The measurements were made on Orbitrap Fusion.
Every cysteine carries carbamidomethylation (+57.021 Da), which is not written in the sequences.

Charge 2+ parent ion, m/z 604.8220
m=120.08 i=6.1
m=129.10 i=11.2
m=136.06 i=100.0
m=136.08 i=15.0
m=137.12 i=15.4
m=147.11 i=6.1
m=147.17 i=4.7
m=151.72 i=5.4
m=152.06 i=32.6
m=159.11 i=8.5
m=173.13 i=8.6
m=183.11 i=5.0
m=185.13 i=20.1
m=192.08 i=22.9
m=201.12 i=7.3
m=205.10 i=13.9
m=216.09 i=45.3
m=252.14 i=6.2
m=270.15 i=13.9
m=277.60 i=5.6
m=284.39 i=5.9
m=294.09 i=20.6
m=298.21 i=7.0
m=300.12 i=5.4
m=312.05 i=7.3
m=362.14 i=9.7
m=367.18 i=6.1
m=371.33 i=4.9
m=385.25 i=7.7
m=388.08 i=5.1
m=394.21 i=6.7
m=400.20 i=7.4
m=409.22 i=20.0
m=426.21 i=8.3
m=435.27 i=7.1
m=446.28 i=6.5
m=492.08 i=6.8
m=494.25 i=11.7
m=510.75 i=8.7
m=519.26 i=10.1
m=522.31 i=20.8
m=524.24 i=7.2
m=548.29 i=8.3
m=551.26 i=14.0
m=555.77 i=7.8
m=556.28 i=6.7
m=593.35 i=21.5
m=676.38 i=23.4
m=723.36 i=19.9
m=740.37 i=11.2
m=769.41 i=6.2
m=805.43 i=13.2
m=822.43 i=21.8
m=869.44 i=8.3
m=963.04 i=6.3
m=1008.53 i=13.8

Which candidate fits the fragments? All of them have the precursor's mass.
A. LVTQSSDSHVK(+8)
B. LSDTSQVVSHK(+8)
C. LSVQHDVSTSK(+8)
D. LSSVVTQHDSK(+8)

Option D: LSSVVTQHDSK(+8). Series b and y, matched ions: 1 for A, 3 for B, 3 for C and 6 for D.

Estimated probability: 99%
Fragment matches: 494.25 y4 | 723.36 y6 | 822.43 y7 | 1008.53 y9 | 548.29 y10++ | 201.12 b2 | 137.12 y1-H2O | 183.11 b2-H2O | 270.15 b3-H2O | 519.26 b10-NH3++ | 173.13 a2